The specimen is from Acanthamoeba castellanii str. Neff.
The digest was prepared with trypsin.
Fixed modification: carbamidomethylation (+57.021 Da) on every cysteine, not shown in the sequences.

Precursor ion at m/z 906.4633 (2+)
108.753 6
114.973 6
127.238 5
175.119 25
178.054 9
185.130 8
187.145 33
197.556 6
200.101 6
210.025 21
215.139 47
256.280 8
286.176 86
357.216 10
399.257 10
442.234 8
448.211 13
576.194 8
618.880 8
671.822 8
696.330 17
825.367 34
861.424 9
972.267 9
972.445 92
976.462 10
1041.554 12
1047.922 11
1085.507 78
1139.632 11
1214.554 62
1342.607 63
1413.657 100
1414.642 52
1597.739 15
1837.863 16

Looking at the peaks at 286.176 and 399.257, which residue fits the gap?
gap=113.081; residue=leucine or isoleucine (L/I); residue mass=113.084

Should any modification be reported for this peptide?
No.

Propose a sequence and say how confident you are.
TLALAQEIFETFTGDR
Est. probability: 0.99
Alternative assignments: none found

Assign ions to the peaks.
* 175.119 = y(1)
* 187.145 = a(2)
* 200.101 = internal-AQ
* 215.139 = b(2)
* 286.176 = b(3)
* 399.257 = b(4)
* 448.211 = y(4)
* 671.822 = y(11)^2+
* 696.330 = y(6)
* 825.367 = y(7)
* 972.445 = y(8)
* 1085.507 = y(9)
* 1214.554 = y(10)
* 1342.607 = y(11)
* 1413.657 = y(12)